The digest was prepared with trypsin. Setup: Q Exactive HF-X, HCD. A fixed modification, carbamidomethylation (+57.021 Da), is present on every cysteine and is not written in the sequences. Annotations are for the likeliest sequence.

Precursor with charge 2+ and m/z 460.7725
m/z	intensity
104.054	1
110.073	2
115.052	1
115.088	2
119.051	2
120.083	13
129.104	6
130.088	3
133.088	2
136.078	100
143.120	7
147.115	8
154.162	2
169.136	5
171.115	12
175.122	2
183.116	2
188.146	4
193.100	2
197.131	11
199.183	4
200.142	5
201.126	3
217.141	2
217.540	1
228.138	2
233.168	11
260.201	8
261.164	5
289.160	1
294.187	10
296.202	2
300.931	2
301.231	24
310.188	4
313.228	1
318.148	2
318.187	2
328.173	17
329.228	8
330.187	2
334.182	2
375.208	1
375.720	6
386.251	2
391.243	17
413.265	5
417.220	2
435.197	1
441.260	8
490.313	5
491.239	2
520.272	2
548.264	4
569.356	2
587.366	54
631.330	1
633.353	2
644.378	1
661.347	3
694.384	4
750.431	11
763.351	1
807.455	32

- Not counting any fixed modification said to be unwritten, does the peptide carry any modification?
  No modification to report.

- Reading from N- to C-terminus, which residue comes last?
  Lysine, symbol K.

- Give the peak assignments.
  y1 +K = 147.115, y2 +L = 260.201, y3 +M = 391.243, y4 +V = 490.313, y5 +P = 587.366, y5++ = 294.187, y6 +Y = 750.431, y6++ = 375.720, y7 +G = 807.455, b2 +LG = 171.115, b3 +Y = 334.182, b6 +PVM = 661.347, y1-H2O = 129.104, y1-NH3 = 130.088, a2 = 143.120, a6 = 633.353, internal PV-CO = 169.136, internal PV = 197.131, internal GYP = 318.148, internal PVM = 328.173, internal GYPV = 417.220, internal PVML = 441.260, internal YPVM = 491.239, imm. M = 104.054, imm. Y = 136.078

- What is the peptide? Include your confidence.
  LGYPVMLK
Confidence in the match: 99%

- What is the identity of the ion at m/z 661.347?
  Ion b6 is the peak at m/z 661.347: the first 6 residues (LGYPVM), charge 1+.